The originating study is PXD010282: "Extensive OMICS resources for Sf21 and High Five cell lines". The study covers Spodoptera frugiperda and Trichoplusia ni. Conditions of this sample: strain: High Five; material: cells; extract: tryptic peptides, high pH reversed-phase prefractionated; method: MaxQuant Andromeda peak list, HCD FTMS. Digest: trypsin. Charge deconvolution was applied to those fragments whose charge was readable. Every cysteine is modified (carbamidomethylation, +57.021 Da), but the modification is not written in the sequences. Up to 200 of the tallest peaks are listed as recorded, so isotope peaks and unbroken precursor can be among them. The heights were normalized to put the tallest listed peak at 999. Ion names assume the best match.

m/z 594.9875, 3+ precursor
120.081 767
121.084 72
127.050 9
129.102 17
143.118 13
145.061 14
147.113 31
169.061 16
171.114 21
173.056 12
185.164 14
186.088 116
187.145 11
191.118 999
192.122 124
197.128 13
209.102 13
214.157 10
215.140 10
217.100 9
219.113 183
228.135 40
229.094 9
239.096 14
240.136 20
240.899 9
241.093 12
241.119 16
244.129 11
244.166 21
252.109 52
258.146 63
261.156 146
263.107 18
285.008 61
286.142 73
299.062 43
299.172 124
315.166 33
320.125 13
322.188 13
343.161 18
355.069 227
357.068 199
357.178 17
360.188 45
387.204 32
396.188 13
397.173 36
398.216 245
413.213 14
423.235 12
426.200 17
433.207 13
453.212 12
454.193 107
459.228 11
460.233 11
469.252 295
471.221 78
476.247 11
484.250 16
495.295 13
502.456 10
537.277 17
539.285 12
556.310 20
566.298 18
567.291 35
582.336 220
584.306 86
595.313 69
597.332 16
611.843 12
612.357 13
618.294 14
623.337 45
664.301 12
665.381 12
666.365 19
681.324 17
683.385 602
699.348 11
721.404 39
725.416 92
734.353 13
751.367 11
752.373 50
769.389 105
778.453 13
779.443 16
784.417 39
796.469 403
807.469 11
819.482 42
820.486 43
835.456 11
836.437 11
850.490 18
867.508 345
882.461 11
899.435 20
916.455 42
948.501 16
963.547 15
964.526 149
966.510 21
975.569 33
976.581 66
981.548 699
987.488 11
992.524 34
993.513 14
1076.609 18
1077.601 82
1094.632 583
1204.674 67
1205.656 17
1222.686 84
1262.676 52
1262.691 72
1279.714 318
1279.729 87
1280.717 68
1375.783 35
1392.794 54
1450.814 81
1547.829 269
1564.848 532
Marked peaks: 191.118 a2+, 120.081 imm F, 981.548 y9+, 683.385 y6+, 1094.632 y10+, 1564.848 y15+, 796.469 y7+, 867.508 y8+, 1279.714 y12+, 469.252 y4+, 1547.829 y15-NH3+, 398.216 y3+, 582.336 y5+, 219.113 b2+, 964.526 y9-NH3+, 261.156 y2+, 299.172 int LGQ, 192.122 a2+ 13C, 186.088 int GQ, 725.416 y14++, 1222.686 y11+, 1077.601 y10-NH3+, 286.142 int N(deam)GL, 121.084 imm F 13C, 1262.691 y12-NH3+, 1280.717 y12+ 13C, 1204.674 y11-H2O+, 1392.794 y13+, 252.109 int HN, 916.455 b9+, 228.135 int LN, 1375.783 y13-NH3+, 147.113 y1+, 171.114 int GL, 899.435 b9-NH3+, 343.161 int N(deam)GLG, 1205.656 y11-NH3+, 129.102 y1-H2O+, 779.443 y7-NH3+, 963.547 y9-H2O+, 145.061 int N(deam)G-CO, 413.213 int GQLN, 322.188 int LAH, 143.118 int GL-CO, 433.207 int FN(deam)GL, 320.125 int FN(deam)G, 197.128 int LT-H2O, 209.102 int AH, 778.453 y7-H2O+, 173.056 int N(deam)G, 423.235 int TLAH, 987.488 b10+, 244.129 y2-NH3+, 187.145 int LT-CO, 215.140 int LT
Candidates: {"AFN(deam)GLGQLNALTLAHNK": "very strong"}
Mods: deamidation on N3
Formula: C79H127N23O24
Error: -1.0 ppm
Cleavages seen: 15 of 16
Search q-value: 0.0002
Protein: Connectin-like (LOC113496187, A0A7E5VS15)
Location: 273-289
Protein's organism: Trichoplusia ni
Measured neutral mass: 1781.941 Da
Order not shown by the fragments: A1-F2